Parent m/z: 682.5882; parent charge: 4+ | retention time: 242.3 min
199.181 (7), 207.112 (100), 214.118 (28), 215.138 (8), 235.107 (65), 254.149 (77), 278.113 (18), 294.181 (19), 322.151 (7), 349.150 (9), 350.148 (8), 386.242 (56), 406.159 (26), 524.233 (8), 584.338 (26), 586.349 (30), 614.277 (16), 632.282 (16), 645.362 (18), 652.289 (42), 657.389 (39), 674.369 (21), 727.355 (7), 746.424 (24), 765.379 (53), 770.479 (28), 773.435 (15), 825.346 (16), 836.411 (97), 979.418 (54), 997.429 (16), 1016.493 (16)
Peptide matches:
1) TDGTSAVLLEVNSQTDFLALQDDFK [highly likely, 90%]
Molecular formula: C119H187N29O44 | Explained intensity: 27% | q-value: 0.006 | Protein's organism: Pseudomonas putida | Precursor neutral mass: 2726.324 Da | Order taken from the database: T1-V7, L8-L18, F24-K25
Labelled peaks:
199.181 7 none
207.112 100 none
214.118 28 none
215.138 8 none
235.107 65 none
254.149 77 none
278.113 18 none
294.181 19 y2
322.151 7 none
349.150 9 none
350.148 8 none
386.242 56 none
406.159 26 none
524.233 8 y4
584.338 26 none
586.349 30 none
614.277 16 b7-H2O
632.282 16 b7
645.362 18 none
652.289 42 y5
657.389 39 none
674.369 21 none
727.355 7 b8-H2O
746.424 24 none
765.379 53 y6
770.479 28 none
773.435 15 none
825.346 16 none
836.411 97 y7
979.418 54 none
997.429 16 none
1016.493 16 none

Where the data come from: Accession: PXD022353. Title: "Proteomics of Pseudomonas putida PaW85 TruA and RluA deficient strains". Derived from Pseudomonas putida KT2440. The sample: strain: PaW85 (KT2440 isogenic); material: whole cells; genotype: wild type; medium: M9 glucose + casamino acids; time: mid-log phase. Digestion enzyme: trypsin. Acquisition instrument: LTQ Orbitrap XL.